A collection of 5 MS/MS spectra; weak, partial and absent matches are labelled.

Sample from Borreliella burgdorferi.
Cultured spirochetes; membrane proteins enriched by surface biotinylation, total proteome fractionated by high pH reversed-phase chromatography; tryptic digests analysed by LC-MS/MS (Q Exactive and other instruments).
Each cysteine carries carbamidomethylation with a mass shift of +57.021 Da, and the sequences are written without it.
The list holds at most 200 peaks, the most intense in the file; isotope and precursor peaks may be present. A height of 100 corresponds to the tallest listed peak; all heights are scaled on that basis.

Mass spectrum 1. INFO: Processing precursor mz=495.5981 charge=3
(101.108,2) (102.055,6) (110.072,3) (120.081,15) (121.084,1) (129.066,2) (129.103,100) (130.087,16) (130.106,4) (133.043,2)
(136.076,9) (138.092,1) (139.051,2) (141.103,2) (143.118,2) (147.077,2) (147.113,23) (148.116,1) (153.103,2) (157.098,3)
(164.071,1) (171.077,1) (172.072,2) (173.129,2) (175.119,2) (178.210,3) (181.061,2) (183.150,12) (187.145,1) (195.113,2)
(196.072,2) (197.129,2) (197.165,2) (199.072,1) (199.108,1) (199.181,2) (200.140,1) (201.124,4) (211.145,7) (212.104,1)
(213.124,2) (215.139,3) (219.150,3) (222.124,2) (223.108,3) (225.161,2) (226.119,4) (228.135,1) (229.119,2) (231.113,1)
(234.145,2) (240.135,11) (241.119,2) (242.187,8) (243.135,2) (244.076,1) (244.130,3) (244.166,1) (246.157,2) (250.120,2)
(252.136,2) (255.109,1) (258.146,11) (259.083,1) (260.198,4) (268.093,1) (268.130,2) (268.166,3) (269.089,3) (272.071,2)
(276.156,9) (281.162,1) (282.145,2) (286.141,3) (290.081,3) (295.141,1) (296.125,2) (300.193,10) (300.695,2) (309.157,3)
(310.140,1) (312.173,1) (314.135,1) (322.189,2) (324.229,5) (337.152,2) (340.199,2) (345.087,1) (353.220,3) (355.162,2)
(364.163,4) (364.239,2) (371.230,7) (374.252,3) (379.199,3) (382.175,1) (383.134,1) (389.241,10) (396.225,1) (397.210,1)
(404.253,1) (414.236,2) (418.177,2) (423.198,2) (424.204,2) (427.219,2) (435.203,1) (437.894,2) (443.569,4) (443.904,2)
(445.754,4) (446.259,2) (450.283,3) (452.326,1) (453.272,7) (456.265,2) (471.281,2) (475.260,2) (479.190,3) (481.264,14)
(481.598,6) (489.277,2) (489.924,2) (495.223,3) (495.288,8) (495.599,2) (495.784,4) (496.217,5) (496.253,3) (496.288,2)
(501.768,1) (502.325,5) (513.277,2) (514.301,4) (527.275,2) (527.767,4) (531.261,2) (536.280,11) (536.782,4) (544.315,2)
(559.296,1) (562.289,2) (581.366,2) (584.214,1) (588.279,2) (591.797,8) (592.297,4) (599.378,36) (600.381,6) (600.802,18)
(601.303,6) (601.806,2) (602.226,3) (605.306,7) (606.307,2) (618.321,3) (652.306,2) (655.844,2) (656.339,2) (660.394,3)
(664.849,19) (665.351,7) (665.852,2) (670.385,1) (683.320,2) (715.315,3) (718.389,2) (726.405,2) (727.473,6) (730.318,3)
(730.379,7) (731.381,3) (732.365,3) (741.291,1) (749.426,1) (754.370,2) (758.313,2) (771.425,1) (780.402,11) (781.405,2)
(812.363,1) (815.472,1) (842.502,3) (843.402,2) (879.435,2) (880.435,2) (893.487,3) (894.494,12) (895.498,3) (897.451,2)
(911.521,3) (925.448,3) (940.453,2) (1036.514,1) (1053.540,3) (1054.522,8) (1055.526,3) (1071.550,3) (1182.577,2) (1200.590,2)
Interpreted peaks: y1 147.113 | y2 276.156 | y3 389.241 | y4 502.325 | y5 599.378 | y5²⁺ 300.193 | y6 727.473 | y6²⁺ 364.239 | y7 842.502 | b6 758.313 | y1-H2O 129.103 | y1-NH3 130.087 | y2-H2O 258.146 | y3-H2O 371.230 | y5-H2O 581.366 | y8-H3PO4 911.521 | y8-H3PO4²⁺ 456.265 | b6-NH3 741.291 | a6 730.318 | prec-NH3³⁺ 489.924 | prec³⁺ 495.599 | PLL internal 324.229 | KPLL internal 452.326 | PLLE internal 453.272 | K immonium 101.108 | E immonium 102.055 | F immonium 120.081 | F immonium 13C 121.084 | y1-H2O 13C 130.106 | y1 13C 148.116 | y5²⁺ 13C 300.695 | y5 13C 600.381
Candidate: SFKIS[+79.9663]DKPLLEK
Estimated probability: 0.95
PTMs: phosphorylation on S5; Calculated mass: 1483.7687 Da; Mass error: +2.5 ppm

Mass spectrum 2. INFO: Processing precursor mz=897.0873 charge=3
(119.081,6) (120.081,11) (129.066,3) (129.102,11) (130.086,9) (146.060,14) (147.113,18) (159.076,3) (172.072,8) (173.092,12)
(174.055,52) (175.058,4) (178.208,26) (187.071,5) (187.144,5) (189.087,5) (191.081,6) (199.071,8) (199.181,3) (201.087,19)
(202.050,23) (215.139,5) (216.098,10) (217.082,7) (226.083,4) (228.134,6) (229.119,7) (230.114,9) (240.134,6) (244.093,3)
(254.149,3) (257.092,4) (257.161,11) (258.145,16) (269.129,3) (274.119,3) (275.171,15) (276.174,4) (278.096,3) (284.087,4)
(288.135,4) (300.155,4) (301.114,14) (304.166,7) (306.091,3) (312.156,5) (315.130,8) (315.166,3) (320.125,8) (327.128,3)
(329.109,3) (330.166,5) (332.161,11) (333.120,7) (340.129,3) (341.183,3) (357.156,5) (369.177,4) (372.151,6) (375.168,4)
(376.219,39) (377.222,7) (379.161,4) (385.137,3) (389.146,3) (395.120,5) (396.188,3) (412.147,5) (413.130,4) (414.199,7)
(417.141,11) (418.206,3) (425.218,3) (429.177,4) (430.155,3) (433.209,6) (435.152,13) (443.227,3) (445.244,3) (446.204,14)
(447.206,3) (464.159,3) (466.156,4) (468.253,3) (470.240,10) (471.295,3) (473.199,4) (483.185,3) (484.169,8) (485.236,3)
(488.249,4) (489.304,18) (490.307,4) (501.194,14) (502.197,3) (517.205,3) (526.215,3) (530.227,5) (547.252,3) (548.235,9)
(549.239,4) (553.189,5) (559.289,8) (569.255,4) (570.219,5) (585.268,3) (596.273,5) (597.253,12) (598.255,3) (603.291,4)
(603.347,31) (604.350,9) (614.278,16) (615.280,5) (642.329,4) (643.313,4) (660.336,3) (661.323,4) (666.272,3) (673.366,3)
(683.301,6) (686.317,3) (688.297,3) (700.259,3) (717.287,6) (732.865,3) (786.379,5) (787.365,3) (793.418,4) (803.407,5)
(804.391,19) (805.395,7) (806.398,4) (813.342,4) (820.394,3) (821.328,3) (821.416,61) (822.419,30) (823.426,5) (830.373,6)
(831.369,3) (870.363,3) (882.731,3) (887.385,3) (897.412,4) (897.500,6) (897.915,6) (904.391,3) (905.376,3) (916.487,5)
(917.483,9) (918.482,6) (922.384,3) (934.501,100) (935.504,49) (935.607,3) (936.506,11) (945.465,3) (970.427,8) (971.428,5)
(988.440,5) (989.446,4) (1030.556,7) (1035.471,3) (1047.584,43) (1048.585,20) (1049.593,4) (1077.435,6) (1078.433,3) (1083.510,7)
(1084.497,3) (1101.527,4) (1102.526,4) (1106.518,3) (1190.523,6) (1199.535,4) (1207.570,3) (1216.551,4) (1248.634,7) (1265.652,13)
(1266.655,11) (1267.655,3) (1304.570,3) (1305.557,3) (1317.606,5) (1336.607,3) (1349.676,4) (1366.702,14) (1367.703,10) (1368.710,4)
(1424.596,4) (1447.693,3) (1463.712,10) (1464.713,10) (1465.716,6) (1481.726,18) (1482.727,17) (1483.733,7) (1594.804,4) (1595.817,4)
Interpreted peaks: no assignments
Candidate: not identified

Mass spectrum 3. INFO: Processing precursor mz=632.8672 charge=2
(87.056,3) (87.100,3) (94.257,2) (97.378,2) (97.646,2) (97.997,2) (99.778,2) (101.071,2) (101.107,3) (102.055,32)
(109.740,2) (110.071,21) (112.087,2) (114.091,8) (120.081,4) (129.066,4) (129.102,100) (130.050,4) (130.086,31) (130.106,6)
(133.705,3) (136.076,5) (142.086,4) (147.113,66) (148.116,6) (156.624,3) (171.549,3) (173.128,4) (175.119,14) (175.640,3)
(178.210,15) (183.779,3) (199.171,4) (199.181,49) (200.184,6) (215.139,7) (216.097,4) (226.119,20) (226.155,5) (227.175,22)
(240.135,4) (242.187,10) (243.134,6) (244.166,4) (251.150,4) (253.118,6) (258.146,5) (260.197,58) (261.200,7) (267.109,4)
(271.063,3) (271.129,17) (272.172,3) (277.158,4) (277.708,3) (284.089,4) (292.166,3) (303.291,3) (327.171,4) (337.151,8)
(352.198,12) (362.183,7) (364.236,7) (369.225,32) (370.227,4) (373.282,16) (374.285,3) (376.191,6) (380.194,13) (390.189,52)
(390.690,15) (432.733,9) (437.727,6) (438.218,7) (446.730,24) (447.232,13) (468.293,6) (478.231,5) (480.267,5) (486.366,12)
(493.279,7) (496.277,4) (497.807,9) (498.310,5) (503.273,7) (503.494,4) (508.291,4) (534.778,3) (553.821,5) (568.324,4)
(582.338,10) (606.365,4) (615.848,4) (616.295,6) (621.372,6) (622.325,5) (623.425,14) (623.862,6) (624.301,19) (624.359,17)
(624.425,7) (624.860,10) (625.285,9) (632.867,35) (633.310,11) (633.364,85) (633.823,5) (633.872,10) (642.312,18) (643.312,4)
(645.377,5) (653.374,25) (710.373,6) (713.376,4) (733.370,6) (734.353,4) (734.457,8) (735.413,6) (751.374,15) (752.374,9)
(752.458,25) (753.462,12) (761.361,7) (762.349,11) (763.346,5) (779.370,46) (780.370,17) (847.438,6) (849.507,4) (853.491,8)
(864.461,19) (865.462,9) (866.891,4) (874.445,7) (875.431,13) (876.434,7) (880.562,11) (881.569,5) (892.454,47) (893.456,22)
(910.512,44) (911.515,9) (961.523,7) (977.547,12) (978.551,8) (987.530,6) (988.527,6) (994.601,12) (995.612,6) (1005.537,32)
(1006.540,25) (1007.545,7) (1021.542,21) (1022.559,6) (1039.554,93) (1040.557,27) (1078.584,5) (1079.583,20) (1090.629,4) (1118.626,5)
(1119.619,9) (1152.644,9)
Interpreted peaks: y1 147.113 | y2 260.197 | y3 373.282 | y4 486.366 | b2 227.175 | b7 779.370 | b8 892.454 | b9 1005.537 | b10 1118.626 | y1-H2O 129.102 | y1-NH3 130.086 | y2-H2O 242.187 | y9-NH3 1021.542 | b7-H2O 761.361 | b7-NH3 762.349 | b8-H2O 874.445 | b8-NH3 875.431 | b9-H2O 987.530 | a2 199.181 | a7 751.374 | a8 864.461 | a9 977.547 | a10 1090.629 | prec-H2O²⁺ 623.862 | prec-NH3²⁺ 624.359 | prec²⁺ 632.867 | N immonium 87.056 | K immonium 101.107 | y1-H2O 13C 130.106 | y1 13C 148.116 | a2 13C 200.184 | y2 13C 261.200 | y3 13C 374.285 | prec-NH3²⁺ 13C 624.860 | a7 13C 752.374 | b7-NH3 13C 763.346 | b7 13C 780.370 | a8 13C 865.462 | b8-NH3 13C 876.434 | b8 13C 893.456 | a9 13C 978.551 | b9-H2O 13C 988.527 | b9 13C 1006.540 | b9 13C2 1007.545 | y9-NH3 13C 1022.559
Candidate: IINGLT[+79.9663]SIILK
Estimated probability: 0.65
Other contenders: IINGLTS[+79.9663]IILK [0.35]

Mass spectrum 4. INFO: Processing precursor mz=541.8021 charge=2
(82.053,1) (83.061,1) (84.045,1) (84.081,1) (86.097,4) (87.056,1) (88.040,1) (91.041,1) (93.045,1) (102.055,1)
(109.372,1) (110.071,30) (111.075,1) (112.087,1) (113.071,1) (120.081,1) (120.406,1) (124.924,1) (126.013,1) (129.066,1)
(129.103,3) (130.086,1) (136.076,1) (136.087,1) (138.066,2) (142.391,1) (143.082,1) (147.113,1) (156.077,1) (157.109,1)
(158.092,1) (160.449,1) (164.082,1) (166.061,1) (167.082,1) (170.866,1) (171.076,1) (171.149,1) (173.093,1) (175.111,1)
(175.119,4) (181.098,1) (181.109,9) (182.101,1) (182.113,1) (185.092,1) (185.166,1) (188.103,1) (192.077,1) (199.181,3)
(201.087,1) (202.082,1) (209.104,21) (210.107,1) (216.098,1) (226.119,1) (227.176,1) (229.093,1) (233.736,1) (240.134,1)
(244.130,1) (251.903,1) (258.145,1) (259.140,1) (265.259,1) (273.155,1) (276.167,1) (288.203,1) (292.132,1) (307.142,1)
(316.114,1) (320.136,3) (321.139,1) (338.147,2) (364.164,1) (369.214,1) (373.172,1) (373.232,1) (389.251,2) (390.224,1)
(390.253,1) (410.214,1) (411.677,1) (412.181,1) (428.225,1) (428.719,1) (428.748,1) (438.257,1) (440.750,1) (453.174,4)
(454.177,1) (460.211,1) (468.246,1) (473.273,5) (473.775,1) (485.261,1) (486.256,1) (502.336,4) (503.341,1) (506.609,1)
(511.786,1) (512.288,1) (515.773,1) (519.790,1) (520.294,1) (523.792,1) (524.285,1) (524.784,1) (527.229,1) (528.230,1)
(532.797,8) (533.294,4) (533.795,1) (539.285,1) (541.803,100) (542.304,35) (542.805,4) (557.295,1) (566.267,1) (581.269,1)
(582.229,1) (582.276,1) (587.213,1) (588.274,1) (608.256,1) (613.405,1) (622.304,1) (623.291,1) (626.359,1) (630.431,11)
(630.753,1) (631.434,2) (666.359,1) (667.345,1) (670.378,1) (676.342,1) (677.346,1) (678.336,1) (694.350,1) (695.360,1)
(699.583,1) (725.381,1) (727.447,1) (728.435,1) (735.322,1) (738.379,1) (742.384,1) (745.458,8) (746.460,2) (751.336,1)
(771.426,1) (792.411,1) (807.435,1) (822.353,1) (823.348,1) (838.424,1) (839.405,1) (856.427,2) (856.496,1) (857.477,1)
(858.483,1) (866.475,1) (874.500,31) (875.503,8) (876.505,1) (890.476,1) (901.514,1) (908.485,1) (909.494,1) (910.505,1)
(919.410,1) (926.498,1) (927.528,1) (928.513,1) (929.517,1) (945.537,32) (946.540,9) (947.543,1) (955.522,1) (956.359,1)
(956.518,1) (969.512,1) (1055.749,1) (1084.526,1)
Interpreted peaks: no assignments
Candidate: no peptide assigned

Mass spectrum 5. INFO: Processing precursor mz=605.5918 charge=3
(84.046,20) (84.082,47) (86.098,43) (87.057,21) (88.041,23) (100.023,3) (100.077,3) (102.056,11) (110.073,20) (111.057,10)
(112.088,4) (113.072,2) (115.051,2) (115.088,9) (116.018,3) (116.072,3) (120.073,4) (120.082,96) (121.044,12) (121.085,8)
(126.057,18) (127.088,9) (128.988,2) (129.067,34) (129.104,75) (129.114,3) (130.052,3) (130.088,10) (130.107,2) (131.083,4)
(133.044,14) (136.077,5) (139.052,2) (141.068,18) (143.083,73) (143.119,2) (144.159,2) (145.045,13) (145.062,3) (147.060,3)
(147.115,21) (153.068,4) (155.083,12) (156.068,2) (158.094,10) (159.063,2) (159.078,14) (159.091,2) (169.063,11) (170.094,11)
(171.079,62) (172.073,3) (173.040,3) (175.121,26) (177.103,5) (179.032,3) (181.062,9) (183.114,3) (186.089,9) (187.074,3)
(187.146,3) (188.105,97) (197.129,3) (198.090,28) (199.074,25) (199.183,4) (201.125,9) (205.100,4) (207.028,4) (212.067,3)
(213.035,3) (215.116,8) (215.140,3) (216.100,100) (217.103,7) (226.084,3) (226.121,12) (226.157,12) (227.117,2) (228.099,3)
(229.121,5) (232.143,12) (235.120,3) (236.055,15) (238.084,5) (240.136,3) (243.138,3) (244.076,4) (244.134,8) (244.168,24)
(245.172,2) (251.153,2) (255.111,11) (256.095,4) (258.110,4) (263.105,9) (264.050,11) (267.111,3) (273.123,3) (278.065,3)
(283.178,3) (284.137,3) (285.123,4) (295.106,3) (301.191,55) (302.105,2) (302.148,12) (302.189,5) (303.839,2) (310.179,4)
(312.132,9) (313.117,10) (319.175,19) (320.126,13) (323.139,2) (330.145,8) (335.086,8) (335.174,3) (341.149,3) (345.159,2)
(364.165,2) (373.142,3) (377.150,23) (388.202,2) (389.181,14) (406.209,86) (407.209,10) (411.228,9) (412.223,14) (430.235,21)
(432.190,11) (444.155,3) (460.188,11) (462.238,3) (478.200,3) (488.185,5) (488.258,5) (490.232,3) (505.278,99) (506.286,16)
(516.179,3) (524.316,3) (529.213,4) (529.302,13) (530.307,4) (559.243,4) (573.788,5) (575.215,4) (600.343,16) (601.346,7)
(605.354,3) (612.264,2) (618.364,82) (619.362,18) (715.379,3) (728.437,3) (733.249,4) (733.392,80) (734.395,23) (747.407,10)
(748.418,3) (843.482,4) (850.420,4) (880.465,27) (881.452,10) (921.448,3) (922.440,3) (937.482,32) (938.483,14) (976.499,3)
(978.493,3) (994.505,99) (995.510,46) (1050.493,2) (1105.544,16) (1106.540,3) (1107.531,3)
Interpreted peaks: no assignments
Candidate: none found